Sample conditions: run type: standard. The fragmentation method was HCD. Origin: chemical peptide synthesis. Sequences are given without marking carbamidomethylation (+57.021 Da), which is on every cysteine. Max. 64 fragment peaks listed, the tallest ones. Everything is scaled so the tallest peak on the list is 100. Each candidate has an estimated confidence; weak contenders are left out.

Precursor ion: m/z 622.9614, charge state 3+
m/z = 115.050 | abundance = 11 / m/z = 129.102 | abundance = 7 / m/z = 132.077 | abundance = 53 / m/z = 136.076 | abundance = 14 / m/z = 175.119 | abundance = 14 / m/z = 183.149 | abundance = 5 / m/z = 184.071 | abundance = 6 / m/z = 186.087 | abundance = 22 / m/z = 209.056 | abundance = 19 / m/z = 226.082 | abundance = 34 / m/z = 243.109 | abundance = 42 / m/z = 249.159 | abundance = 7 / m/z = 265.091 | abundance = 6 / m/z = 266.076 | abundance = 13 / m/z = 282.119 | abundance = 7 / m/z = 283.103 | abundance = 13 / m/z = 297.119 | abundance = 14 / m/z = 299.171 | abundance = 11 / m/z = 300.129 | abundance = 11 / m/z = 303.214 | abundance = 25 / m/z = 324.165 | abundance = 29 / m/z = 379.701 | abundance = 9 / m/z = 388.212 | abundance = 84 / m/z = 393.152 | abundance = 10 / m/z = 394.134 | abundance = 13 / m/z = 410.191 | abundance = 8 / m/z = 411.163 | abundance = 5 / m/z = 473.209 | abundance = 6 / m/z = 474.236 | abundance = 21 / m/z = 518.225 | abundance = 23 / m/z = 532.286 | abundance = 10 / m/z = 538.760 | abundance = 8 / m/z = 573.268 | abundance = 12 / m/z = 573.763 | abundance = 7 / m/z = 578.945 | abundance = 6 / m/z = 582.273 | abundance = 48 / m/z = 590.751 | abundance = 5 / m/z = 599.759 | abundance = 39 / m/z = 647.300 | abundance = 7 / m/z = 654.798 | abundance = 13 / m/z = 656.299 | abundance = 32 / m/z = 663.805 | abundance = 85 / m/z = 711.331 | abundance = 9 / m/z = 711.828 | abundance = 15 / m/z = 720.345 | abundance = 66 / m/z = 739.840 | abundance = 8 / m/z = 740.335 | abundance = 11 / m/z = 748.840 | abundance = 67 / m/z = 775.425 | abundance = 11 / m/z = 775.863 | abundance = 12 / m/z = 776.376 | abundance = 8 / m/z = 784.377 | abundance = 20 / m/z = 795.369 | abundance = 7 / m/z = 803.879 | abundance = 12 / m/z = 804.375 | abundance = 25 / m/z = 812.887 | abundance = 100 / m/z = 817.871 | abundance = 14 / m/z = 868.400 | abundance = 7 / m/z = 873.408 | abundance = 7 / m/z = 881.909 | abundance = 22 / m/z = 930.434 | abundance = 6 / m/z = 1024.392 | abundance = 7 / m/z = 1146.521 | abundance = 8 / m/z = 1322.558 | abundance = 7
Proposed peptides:
- NQGQLYSEGDSRGGDRK 99%
Mods: none
Molecular formula: C74H119N27O30
Theoretical neutral mass: 1865.8616 Da
Mass error: +0.4 ppm
Intensity explained: 61%
Bond coverage: 10 of 16
Measured neutral mass: 1865.862 Da
Residues whose order the peaks leave open: N1-Q2, G9-D10, S11-R12, G13-D15, R16-K17
Peak labels:
115.050	int. GG
129.102	y1-H2O
136.076	Y immonium
186.087	int. QG
226.082	b2-NH3
243.109	b2
282.119	b3-H2O
283.103	b3-NH3
299.171	int. GQL
300.129	b3
303.214	y2
379.701	y7-NH3(2+)
388.212	y7(2+)
411.163	b4-NH3
474.236	y9(2+)
532.286	y5
538.760	y10(2+)
573.268	y11-H2O(2+)
573.763	y11-NH3(2+)
582.273	y11(2+)
654.798	y12-H2O(2+)
663.805	y12(2+)
711.828	y13-NH3(2+)
720.345	y13(2+)
775.863	y14-NH3(2+)
784.377	y14(2+)
803.879	y15-H2O(2+)
804.375	y15-NH3(2+)
812.887	y15(2+)
868.400	y16-NH3(2+)
930.434	y9-NH3
1146.521	y11-NH3